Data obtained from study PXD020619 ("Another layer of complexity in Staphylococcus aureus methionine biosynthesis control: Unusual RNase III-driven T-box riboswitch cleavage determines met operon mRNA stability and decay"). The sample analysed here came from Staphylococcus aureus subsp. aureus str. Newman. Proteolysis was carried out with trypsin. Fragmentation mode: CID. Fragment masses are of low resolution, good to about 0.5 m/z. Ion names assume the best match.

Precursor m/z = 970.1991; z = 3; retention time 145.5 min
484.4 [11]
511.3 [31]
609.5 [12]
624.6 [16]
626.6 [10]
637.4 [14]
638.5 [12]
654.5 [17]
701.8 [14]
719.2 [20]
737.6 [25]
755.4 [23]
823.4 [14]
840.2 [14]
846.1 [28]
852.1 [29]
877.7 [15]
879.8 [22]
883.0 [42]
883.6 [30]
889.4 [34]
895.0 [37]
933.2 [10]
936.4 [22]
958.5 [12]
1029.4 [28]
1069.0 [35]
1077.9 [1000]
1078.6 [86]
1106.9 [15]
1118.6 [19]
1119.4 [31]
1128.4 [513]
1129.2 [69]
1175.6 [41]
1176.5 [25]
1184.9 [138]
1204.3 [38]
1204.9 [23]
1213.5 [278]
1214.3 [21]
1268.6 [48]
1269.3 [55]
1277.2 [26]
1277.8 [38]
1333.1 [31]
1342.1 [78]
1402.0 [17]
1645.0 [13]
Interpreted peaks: 737.6 y6, 1175.6 y10, 879.8 y15++, 936.4 y16++ +L, 1029.4 y18++ +EG, 1077.9 y19++ +P, 1128.4 y20++ +T, 1184.9 y21++ +L, 1213.5 y22++ +G, 1277.2 y23++ +Q, 852.1 y23+++, 1342.1 y24++ +E, 895.0 y24+++, 755.4 b7, 1204.3 y22-H2O++, 1176.5 y10 isotope
Candidate: LIEQGLTPEGLLNEILGEDHVQILEK(+8) (99%)
Modifications: a heavy SILAC label on K26
Monoisotopic mass: 2907.5685 Da
Precursor error: +2.4 ppm
Bonds covered: 11 of 25
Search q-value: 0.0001
Protein: 33 kDa chaperonin (hslO, A6QEG4)
Protein positions: 206-231
Organism: Staphylococcus aureus
Measured neutral mass: 2907.575 Da
Residues whose order the peaks leave open: E9-G10, L12-L16, G17-H20, V21-K26